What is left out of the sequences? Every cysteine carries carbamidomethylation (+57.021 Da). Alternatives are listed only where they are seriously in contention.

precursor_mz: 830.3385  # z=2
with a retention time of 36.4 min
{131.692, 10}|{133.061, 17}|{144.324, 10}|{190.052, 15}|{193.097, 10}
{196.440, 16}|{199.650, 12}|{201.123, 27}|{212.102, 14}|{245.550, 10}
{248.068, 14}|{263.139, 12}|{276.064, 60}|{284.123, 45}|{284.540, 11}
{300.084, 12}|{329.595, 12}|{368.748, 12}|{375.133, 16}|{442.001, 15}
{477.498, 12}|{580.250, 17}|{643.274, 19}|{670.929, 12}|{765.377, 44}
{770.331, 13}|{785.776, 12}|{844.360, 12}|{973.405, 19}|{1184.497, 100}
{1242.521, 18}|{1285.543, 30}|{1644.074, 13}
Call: DCVTPNEYTASCSR [good]
Mods: only the fixed ones
Elemental formula: C65H102N20O27S2
Calculated monoisotopic mass: 1658.6665 Da
Cleavages seen: 6 of 13
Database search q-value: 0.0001
Taxon: Sparus aurata
Order not shown by the fragments: D1-C2, P5-N6, Y8-T9, A10-R14
What each peak is: 1184.497: y10, 276.064: b2, 1285.543: y11, 201.123: internal VT, 973.405: y8, 643.274: y11^2+, 580.250: y5, 375.133: b3, 212.102: internal PN, 248.068: a2, 844.360: y7

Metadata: The origin of the sample is Sparus aurata. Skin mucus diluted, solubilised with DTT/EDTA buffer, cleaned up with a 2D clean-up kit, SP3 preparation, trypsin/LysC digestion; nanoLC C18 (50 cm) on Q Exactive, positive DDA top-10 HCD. Sample conditions: material: skin mucus; treatment: hypoxia. Enzyme used for proteolysis: trypsin. Which instrument? Q Exactive.